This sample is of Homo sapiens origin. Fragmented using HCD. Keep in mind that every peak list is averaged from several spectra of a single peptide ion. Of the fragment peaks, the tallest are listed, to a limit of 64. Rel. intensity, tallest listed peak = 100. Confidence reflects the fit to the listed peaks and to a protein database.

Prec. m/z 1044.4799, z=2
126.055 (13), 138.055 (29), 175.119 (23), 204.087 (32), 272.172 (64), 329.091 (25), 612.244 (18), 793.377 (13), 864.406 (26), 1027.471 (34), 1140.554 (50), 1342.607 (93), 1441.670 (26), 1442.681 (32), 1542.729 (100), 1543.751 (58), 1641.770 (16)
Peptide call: QGC[Carbamidomethyl]TVTVSDLYAMNFEPR (prob. 99%)
Matched intensity: 83%
Ions assigned: 1542.729: y(13) | 1342.607: y(11) | 272.172: y(2) | 1543.751: y(13) iso1 | 1140.554: y(9) | 1027.471: y(8) | 1442.681: y(12) iso1 | 1441.670: y(12) | 864.406: y(7) | 329.091: b(3)-17 | 175.119: y(1) | 793.377: y(6)